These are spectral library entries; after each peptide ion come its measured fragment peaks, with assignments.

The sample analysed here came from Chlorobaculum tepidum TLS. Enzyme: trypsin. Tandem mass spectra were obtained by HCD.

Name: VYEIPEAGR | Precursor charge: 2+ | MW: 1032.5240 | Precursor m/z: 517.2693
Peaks
977.490/12, 934.463/140 [y8], 848.424/11
771.399/590 [y7], 753.389/79 [y7-H2O], 683.815/29
643.210/29, 642.357/269 [y6], 619.294/11
563.254/17, 554.774/12, 545.328/10
529.273/1000 [y5], 512.247/61 [y5-NH3], 511.264/18 [y5-H2O]
493.254/12, 477.269/13, 476.728/89
469.241/28, 432.220/28 [y4], 406.197/20 [internal YEI]
392.182/271 [b3], 372.189/11, 364.187/19 [a3]
333.177/25, 321.683/10 [y6++], 315.167/19
305.181/10, 303.178/141 [y3], 298.140/39 [internal PEA]
293.113/140 [internal YE], 286.151/22 [y3-NH3], 265.140/63 [y5++]
265.118/40 [internal YE-CO], 263.139/399 [b2], 261.159/17
244.129/13, 243.134/13 [internal EI], 235.144/585 [a2]
233.165/35, 232.140/13 [y2], 229.118/11
227.103/40 [internal PE], 215.139/60 [internal EI-CO], 204.134/42
201.123/22, 199.108/15 [internal PE-CO], 197.129/34
187.144/61, 186.124/11, 185.165/10
Confidence: 99%